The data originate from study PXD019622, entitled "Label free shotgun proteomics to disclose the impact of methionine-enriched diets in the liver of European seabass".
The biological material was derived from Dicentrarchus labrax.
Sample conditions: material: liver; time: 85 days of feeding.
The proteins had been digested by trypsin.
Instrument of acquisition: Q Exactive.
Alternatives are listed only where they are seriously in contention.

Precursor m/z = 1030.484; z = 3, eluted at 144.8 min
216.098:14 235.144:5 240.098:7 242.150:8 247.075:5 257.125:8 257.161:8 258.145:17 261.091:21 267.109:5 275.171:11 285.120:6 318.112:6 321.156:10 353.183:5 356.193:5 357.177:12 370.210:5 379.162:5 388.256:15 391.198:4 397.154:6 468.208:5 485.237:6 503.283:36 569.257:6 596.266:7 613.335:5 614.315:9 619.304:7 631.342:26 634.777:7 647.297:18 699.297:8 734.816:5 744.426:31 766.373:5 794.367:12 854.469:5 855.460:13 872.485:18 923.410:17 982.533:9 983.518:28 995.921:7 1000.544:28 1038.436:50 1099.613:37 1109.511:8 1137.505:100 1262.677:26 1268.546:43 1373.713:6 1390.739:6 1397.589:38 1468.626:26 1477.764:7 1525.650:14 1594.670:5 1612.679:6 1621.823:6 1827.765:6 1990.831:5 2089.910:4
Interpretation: (pyro)-QPGMLHFEDVMEAGSSQYVQQLQDLQK, firm
Calculated monoisotopic mass: 3088.4270 Da; Backbone bonds with an ion: 21 of 26; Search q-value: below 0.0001; Protein match: Medium-chain acyl-CoA ligase ACSF2, mitochondrial (acsf2, A0A8C4DG55); Position in protein: 220-246; Protein's organism: Dicentrarchus labrax; Observed mass: 3088.430 Da; Residues the ladder does not order: Q1-M4, L5-H6, Q26-K27
Fragment annotation: 216.098 = internal SQ, 242.150 = internal QL, 257.125 = internal QQ, 257.161 = y2-H2O, 258.145 = y2-NH3, 261.091 = internal ME, 275.171 = y2, 356.193 = internal VQQ, 357.177 = internal LQD, 370.210 = internal QQL, 379.162 = internal SQY, 388.256 = y3, 391.198 = internal QYV, 397.154 = b4, 485.237 = internal QLQD, 503.283 = y4, 569.257 = b10^2+, 613.335 = y5-H2O, 614.315 = y5-NH3, 619.304 = a6, 631.342 = y5, 634.777 = b11^2+, 647.297 = b6, 699.297 = b12^2+, 734.816 = b13^2+, 744.426 = y6, 766.373 = a7, 794.367 = b7, 854.469 = y7-H2O, 855.460 = y7-NH3, 872.485 = y7, 923.410 = b8, 982.533 = y8-H2O, 983.518 = y8-NH3, 995.921 = b18^2+, 1000.544 = y8, 1038.436 = b9, 1099.613 = y9, 1109.511 = a10, 1137.505 = b10, 1262.677 = y10, 1268.546 = b11, 1373.713 = y11-NH3, 1390.739 = y11, 1397.589 = b12, 1468.626 = b13, 1477.764 = y12, 1525.650 = b14, 1594.670 = b15-H2O, 1612.679 = b15, 1621.823 = y14, 1827.765 = b17, 1990.831 = b18, 2089.910 = b19